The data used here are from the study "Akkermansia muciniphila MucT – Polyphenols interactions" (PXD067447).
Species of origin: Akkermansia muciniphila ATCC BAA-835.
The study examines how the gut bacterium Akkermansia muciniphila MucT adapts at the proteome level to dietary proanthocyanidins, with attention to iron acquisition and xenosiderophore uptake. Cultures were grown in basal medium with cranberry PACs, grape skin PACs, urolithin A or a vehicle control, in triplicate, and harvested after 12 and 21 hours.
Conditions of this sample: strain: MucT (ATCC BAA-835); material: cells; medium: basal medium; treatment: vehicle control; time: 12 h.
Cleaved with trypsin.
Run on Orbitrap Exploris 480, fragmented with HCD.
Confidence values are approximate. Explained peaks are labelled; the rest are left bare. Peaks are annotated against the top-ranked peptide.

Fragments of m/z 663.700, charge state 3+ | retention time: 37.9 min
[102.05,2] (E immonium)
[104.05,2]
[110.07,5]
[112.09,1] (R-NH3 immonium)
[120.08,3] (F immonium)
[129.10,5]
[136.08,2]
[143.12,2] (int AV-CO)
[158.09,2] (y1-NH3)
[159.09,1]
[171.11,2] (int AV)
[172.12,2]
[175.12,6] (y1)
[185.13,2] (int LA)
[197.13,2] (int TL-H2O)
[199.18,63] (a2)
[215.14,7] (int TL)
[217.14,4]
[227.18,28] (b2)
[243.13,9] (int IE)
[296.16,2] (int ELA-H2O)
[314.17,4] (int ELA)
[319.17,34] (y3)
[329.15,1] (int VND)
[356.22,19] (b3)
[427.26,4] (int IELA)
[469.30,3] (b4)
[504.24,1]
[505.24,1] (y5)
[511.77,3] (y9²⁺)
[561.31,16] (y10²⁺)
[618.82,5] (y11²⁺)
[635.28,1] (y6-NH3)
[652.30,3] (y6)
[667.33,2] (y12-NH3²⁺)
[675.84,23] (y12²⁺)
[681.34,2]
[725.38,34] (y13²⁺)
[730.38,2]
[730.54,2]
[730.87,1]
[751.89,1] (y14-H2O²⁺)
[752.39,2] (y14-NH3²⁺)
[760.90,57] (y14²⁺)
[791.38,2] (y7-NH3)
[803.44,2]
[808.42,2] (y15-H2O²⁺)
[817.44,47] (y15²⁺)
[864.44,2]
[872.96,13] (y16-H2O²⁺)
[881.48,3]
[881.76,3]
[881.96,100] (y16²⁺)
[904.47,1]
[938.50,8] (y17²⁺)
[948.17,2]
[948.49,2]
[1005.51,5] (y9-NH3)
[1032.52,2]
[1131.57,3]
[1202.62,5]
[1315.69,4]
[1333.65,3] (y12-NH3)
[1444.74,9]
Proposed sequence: LIELAVNDVTLRFADGSR
ID confidence: very high, 99%
Elemental formula: C87H145N25O28
Share of listed intensity explained: 89%
Order taken from the database: T10-R12, A14-D15, G16-S17